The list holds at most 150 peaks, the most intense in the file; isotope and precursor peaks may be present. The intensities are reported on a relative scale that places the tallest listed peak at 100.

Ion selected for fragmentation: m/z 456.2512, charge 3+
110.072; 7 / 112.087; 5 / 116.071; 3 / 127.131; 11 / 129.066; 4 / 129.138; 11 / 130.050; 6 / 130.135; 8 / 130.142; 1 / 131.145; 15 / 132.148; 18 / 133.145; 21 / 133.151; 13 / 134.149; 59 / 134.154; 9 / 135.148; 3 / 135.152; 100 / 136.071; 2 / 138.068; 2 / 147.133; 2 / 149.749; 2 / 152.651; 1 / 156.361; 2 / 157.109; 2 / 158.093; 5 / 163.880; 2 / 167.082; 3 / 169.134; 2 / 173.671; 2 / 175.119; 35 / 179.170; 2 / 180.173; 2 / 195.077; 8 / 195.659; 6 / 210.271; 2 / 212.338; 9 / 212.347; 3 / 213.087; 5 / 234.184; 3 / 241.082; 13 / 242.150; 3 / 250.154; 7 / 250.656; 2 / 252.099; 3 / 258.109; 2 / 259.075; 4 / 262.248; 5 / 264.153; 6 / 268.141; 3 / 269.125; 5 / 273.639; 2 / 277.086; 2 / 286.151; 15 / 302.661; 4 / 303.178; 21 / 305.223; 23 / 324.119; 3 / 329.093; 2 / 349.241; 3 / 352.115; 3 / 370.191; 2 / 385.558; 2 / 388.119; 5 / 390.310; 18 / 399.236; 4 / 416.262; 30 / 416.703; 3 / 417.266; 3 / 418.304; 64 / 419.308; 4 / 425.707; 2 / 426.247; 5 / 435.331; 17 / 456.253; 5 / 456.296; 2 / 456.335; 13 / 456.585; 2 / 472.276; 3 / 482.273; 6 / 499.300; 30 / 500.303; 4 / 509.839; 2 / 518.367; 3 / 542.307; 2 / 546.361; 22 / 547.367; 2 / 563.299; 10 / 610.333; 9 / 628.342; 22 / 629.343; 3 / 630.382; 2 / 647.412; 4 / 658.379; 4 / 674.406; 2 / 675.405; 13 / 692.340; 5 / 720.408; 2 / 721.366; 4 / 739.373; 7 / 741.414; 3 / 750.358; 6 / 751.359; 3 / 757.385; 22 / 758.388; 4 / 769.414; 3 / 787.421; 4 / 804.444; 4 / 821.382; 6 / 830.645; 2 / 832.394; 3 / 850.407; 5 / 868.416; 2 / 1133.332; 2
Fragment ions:
175.119,y1 +R
303.178,y2 +Q
416.262,y3 +L
563.299,y4 +M[+15.9949]
692.340,y5 +E
821.382,y6 +E
418.304,b1 +[+304.2071]-L
546.361,b2 +Q
675.405,b3 +E
804.444,b4 +E
157.109,y1-H2O
158.093,y1-NH3
286.151,y2-NH3
399.236,y3-NH3
499.300,y4-CH4SO
273.639,y4-NH3++
628.342,y5-CH4SO
757.385,y6-CH4SO
658.379,b3-NH3
787.421,b4-NH3
518.367,a2
647.412,a3
456.253,prec+++
242.150,internal LQ
258.109,internal QE
259.075,internal EM[+15.9949]-H2O
277.086,internal EM[+15.9949]
112.087,imm R-NH3
127.131,reporter ion
129.138,reporter ion
130.135,reporter ion
130.142,reporter ion
131.145,reporter ion
132.148,reporter ion
133.145,reporter ion
133.151,reporter ion
134.149,reporter ion
134.154,reporter ion
135.148,reporter ion
135.152,reporter ion
417.266,y3 13C
419.308,b1 13C
456.585,prec+++ 13C
500.303,y4-CH4SO 13C
547.367,b2 13C
629.343,y5-CH4SO 13C
758.388,y6-CH4SO 13C
Possible sequences:
- [+304.2071]-LQEEM[+15.9949]LQR, 99%
Mods: a TMTpro tag on the N-terminus and oxidation on M5
Molecular formula: C51[13C]7H100N14[15N]2O19S
Calculated mass: 1365.7247 Da
Share of listed intensity explained: 68%
Bonds covered: 7 of 7
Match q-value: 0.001
From protein: Vimentin (Vim, P20152)
Measured neutral mass: 1365.732 Da
Order taken from the database: none

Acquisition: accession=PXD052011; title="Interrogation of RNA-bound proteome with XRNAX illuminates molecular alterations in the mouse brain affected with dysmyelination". Taxonomy: Mus musculus. enzyme=trypsin. Setup: Q Exactive HF-X, HCD.